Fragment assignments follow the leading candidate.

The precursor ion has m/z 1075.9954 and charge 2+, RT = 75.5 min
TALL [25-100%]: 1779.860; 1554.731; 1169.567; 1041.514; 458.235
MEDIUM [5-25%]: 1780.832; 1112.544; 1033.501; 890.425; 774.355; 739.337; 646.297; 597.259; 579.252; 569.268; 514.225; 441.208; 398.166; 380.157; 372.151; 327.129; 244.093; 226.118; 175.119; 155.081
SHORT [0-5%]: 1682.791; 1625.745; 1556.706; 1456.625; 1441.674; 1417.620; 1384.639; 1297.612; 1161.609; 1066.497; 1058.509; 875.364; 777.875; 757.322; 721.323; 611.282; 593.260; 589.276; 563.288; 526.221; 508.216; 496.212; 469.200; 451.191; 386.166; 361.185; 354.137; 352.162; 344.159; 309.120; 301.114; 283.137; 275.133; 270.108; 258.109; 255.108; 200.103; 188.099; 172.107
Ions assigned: y1 175.119 | y3 361.185 | y4 458.235 | y5 589.276 | y6 646.297 | y7 774.355 | y10 1041.514 | y11 1112.544 | y12 1169.567 | y13 1297.612 | y14 1384.639 | y15 1441.674 | y16 1554.731 | y16 2+ 777.875 | y17 1625.745 | y18 1682.791 | y19 1779.860 | y19 2+ 890.425 | b3 244.093 | b4 301.114 | b5 372.151 | b6 469.200 | b7 526.221 | b8 597.259 | y3-NH3 344.159 | y4-NH3 441.208 | y7-NH3 757.322 | b5-H2O 354.137 | b6-H2O 451.191 | b7-H2O 508.216 | b8-H2O 579.252 | a8 569.268 | PG internal 155.081 | AGA internal 200.103 | GAP internal 226.118 | P(+15.99)GS internal 258.109 | GAPG internal 283.137 | P(+15.99)GSQ internal 386.166 | P(+15.99)GSQGA internal 514.225
Hits: {"GDAGAPGAP(+15.99)GSQGAPGLQGMPGER": "99%"}
Modified residues: oxidation on P9
Chemical formula: C87H139N29O33S
Precursor error: -2.2 ppm
Protein match: Collagen alpha-1(I) chain (COL1A1, P02452)
Taxon: Homo sapiens
Residues the ladder does not order: G1-A3, P15-L17, G22-E23

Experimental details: Species: Homo sapiens. Recorded for this sample: material: primary meningeal cells; extract: tryptic digest, total proteome. The digesting enzyme was trypsin. The instrument used was Q Exactive HF.